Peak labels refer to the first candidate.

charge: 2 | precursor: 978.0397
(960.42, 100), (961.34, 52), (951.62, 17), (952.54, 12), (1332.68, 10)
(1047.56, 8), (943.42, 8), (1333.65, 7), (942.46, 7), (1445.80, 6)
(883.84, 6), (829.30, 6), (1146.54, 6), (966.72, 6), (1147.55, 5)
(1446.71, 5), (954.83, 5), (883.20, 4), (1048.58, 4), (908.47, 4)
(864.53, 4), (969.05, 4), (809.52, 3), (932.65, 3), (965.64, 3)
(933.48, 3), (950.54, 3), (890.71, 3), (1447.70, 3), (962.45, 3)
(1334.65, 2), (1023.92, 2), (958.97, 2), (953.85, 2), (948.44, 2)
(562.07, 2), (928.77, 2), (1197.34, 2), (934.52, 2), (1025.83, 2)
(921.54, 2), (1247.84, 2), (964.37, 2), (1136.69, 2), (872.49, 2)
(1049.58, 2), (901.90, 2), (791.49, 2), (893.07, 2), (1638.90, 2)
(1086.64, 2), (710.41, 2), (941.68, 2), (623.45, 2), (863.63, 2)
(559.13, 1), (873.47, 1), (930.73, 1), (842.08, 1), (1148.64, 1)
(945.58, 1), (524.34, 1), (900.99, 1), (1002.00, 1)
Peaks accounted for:
809.52	b7
890.71	b8-18
908.47	b8
928.77	y16^2
932.65	y8
969.05	precursor-18^2
1047.56	y9
1048.58	y9 M+1
1146.54	y10
1147.55	y10 M+1
1332.68	y11
1333.65	y11 M+1
1445.80	y12
1446.71	y12 M+1
1638.90	b14
Best hit: VPLTVLWVDEC[+57.0215]QVVGLK
Estimated confidence: fairly high, 90%
Modified residues: carbamidomethylation on C11
Error: +2.6 ppm
Share of listed intensity explained: 19%
Cleavages seen: 7 of 16
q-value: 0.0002
Protein's organism: Chlamydomonas reinhardtii
Order not shown by the fragments: P2-V5, E10-V14, G15-K17

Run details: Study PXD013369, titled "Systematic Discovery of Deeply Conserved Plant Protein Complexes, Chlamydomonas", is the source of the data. The sample was sourced from Chlamydomonas reinhardtii. The sample: run type: fraction series; strain: UTEX 2337 (cell wall-less); material: whole cells; extract: nuclear extract (CelLytic PN kit); method: size exclusion fractionation (BioSep-SEC-s4000), Orbitrap Fusion; fraction: 14. Protease used: trypsin. Expect fragment mass errors of up to 0.5 m/z.